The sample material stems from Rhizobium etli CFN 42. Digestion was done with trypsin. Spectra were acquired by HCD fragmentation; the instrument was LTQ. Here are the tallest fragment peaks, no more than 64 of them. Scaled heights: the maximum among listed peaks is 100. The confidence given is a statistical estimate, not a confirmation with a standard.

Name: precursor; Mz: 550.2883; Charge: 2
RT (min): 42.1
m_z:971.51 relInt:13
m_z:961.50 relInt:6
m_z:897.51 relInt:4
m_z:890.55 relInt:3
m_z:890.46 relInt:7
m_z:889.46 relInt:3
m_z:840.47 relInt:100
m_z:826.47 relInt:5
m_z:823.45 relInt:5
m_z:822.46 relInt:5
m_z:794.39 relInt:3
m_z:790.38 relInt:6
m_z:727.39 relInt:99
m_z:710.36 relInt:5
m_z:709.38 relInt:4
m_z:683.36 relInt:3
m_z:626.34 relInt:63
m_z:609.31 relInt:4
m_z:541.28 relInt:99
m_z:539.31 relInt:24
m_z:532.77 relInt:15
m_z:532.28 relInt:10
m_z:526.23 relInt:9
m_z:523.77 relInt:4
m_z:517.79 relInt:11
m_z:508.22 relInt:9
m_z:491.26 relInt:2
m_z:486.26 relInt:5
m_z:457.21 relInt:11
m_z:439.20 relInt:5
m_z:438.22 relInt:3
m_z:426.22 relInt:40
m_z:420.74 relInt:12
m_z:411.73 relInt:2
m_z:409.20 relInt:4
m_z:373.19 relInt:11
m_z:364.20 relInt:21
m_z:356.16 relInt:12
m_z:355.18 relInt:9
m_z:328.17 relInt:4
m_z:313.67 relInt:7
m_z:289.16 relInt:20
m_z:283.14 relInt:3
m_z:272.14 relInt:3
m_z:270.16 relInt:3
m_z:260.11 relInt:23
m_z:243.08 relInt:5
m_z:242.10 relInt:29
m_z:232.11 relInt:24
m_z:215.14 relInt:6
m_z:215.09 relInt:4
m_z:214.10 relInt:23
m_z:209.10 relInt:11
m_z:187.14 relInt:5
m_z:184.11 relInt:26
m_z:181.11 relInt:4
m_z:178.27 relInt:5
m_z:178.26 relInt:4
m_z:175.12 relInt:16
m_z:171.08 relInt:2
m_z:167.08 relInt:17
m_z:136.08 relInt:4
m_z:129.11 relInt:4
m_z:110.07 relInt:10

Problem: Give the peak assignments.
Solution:
175.12 → y1
289.16 → y2
426.22 → y3
539.31 → y4
270.16 → y4(2+)
626.34 → y5
313.67 → y5(2+)
727.39 → y6
364.20 → y6(2+)
840.47 → y7
420.74 → y7(2+)
971.51 → y8
486.26 → y8(2+)
260.11 → b2
373.19 → b3
272.14 → y2-17
409.20 → y3-17
609.31 → y5-17
709.38 → y6-18
710.36 → y6-17
822.46 → y7-18
823.45 → y7-17
411.73 → y7-18(2+)
242.10 → b2-18
243.08 → b2-17
355.18 → b3-18
356.16 → b3-17
457.21 → b4-17
794.39 → b7-17
232.11 → a2
541.28 → p-18(2+)
187.14 → LT-28 internal
215.14 → LT internal
110.07 → H immonium

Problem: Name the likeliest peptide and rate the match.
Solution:
1. QMLTSLHNR	0.99

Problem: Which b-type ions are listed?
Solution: b2 and b3.